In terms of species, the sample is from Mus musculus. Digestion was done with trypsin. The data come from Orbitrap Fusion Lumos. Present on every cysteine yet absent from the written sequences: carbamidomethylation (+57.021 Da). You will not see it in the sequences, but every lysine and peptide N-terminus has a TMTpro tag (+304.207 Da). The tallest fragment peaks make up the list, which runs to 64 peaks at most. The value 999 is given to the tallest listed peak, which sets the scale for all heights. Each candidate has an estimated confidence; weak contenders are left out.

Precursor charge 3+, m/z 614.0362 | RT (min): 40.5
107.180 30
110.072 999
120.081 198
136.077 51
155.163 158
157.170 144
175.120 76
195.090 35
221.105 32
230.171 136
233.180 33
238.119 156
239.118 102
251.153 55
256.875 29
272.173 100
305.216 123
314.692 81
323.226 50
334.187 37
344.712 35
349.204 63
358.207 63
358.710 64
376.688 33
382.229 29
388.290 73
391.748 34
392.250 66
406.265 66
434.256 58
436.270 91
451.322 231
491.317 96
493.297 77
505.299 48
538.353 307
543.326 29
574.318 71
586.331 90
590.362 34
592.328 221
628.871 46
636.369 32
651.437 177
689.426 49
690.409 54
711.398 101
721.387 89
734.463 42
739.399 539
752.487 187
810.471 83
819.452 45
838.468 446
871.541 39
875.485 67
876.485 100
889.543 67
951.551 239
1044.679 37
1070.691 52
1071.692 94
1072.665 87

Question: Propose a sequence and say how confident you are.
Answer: EASFVLHTISK
Posterior probability: 0.99
Could also be: n/a

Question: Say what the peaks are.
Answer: 451.322 y1, 538.353 y2, 651.437 y3, 752.487 y4, 889.543 y5, 434.256 b1, 505.299 b2, 592.328 b3, 739.399 b4, 838.468 b5, 951.551 b6, 871.541 y5-18, 436.270 y5-18^2+, 574.318 b3-18, 721.387 b4-18, 586.331 b8-18^2+, 406.265 a1, 711.398 a4, 810.471 a5, 251.153 internal-LH, 110.072 immonium H, 120.081 immonium F, 305.216 whole tag

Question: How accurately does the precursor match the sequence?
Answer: The theoretical m/z is 614.0323, which gives an error of +6.3 ppm.

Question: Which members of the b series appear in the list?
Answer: b1, b2, b3, b4, b5 and b6.